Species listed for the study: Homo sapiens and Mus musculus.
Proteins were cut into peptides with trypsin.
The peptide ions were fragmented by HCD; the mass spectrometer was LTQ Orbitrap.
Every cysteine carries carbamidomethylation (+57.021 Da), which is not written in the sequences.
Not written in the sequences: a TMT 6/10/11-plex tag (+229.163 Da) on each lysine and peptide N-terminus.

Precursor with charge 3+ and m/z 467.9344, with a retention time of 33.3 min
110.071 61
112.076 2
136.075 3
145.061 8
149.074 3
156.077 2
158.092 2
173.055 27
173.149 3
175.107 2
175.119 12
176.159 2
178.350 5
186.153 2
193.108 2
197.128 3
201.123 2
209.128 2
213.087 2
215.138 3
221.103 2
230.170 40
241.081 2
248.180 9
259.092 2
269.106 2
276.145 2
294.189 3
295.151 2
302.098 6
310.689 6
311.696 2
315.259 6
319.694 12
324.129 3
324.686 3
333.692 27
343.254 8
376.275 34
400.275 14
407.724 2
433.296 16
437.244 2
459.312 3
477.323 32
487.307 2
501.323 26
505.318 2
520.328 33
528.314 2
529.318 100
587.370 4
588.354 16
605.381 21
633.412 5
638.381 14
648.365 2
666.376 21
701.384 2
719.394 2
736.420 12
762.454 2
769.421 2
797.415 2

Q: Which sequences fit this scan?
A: IGEHMQTK
Confidence in the match: 99%

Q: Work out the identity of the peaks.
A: {"110.071": "imm. H", "230.170": "cleaved tag", "269.106": "HM internal", "294.189": "y3-H2O^2+", "315.259": "a1", "324.129": "GEH internal", "324.686": "b4-H2O^2+", "333.692": "b4^2+", "343.254": "b1", "376.275": "y1", "400.275": "b2", "437.244": "y5^2+", "459.312": "y2-H2O", "477.323": "y2", "501.323": "a3", "529.318": "b3", "587.370": "y3-H2O", "588.354": "y3-NH3", "605.381": "y3", "638.381": "a4", "648.365": "b4-H2O", "666.376": "b4", "719.394": "y4-NH3", "736.420": "y4", "769.421": "a5", "797.415": "b5"}

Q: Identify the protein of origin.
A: Bromodomain-containing protein 1 (BRD1, O95696, Homo sapiens), residues 974 to 981; the same sequence is also encoded elsewhere (other genes: 1).